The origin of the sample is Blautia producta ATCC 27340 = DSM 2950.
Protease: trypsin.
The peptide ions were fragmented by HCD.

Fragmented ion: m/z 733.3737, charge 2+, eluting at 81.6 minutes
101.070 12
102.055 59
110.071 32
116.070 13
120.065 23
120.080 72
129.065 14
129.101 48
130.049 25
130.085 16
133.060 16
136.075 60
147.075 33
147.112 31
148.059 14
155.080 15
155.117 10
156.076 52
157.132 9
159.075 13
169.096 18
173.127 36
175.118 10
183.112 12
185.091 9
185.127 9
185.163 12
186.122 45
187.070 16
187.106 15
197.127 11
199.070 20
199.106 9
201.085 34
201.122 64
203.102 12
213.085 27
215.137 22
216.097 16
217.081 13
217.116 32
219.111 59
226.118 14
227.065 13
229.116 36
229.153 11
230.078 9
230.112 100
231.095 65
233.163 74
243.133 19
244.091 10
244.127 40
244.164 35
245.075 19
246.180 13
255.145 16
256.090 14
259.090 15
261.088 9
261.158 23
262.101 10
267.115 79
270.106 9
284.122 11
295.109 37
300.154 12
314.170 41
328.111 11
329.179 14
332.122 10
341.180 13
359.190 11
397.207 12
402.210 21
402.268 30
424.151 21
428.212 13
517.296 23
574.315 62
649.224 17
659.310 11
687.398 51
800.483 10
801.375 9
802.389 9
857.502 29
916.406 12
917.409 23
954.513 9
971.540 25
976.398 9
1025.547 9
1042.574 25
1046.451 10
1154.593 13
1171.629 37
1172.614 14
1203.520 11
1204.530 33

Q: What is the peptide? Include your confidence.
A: YMEANGLLGN[Deamidated]GVVK
Certainty: 0.99
Not ruled out: none

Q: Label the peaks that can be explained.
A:
102.06  Imm-E
129.10  y(1)-H2O
130.09  y(1)-NH3
136.08  Imm-Y
147.11  y(1)
229.15  y(2)-NH3
230.08  int GN[Deamidated]G
246.18  y(2)
267.12  a(2)
295.11  b(2)
402.27  y(4)
424.15  b(3)
517.30  y(5)
574.32  y(6)
649.22  b(6)-NH3
687.40  y(7)
800.48  y(8)
857.50  y(9)
954.51  y(10)-NH3
971.54  y(10)
1025.55  y(11)-NH3
1042.57  y(11)
1046.45  b(10)-H2O
1154.59  y(12)-NH3
1171.63  y(12)
1203.52  b(12)-NH3